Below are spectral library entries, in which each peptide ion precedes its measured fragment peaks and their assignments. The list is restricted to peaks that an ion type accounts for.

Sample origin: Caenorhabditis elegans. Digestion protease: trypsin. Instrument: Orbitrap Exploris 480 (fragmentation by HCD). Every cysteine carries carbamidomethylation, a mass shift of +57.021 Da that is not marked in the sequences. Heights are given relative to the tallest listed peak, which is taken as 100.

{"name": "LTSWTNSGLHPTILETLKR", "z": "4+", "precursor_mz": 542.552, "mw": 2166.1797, "mz": [840.473,187.143,159.091,1070.654,790.450,215.138,789.950,732.929,175.118,197.128,933.503,646.385,535.830,759.464,517.340,622.677,259.177], "rel": [100,70,63,61,40,37,34,29,28,23,23,22,18,15,15,14,11], "label": ["y15(2+)","a2","imm. W","y9","y14(2+) 13C","b2","y14(2+)","y13(2+)","y1","b2-H2O","y16(2+)","y5","y9(2+)","y6","y4","y16(3+)","y4(2+)"]}
Match confidence: 0.99

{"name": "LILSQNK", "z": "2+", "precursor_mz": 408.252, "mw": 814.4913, "mz": [589.327,199.179,476.244,227.174,261.154,702.410,129.101,571.314,372.185,389.212,371.202,572.303,147.112,216.096,244.128,311.170,459.218,443.224,243.108,329.180,295.166,243.143,685.382,458.237,442.266,201.124], "rel": [100,98,30,26,19,16,8,7,7,5,5,5,3,3,3,2,2,2,2,2,2,1,1,1,1,1], "label": ["y5","a2","y4","b2","y2","y6","y1-H2O","y5-H2O","y3-NH3","y3","y3-H2O","y5-NH3","y1","internal SQ","y2-NH3","internal LSQ-H2O","y4-NH3","internal LSQN","internal QN","internal LSQ","y5(2+)","y2-H2O","y6-NH3","y4-H2O","internal ILSQ","internal LS"]}
Match confidence: 0.99